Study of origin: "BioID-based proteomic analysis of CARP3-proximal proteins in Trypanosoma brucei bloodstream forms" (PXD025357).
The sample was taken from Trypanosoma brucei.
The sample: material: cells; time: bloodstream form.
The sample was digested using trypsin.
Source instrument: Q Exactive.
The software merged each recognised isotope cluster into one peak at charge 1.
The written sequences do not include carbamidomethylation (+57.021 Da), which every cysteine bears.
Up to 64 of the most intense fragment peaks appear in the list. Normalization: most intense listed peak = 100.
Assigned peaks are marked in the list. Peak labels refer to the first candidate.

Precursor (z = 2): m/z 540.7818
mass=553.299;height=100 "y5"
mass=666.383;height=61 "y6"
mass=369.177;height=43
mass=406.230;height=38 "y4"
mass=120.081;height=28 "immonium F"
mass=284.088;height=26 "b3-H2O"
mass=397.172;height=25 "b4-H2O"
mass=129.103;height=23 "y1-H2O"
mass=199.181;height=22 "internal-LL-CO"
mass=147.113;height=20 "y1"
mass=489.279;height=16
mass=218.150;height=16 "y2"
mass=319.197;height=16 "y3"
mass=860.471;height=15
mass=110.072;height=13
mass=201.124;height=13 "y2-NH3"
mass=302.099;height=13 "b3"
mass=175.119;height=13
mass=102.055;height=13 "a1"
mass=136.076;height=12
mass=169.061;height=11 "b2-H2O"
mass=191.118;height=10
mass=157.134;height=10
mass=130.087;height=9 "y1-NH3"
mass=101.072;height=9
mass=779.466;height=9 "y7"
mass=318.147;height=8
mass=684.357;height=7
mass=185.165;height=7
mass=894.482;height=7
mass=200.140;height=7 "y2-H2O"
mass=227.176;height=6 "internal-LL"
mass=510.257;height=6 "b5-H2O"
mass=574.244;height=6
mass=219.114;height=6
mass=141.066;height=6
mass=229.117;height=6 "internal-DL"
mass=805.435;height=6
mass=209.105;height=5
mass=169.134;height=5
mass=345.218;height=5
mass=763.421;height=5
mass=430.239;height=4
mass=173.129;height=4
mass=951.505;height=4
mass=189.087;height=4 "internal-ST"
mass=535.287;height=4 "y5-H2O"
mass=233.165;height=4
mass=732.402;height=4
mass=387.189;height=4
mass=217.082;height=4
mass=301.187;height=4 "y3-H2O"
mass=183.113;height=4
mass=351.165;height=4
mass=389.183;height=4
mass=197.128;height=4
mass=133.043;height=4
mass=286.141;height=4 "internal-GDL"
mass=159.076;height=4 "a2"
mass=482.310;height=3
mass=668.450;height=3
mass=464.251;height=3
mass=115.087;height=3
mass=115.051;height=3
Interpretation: EGDLLFSTAK (confidence 99%)
PTMs: none; Chemical formula: C48H77N11O17; Monoisotopic mass: 1079.5499 Da; Precursor error: -0.8 ppm; Matched intensity: 64%; Backbone bonds with an ion: 7 of 9; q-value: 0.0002; Protein: Eukaryotic translation initiation factor 3 subunit I (Tb11.01.1370, Q383W8); Organism: Trypanosoma brucei; Observed mass: 1079.549 Da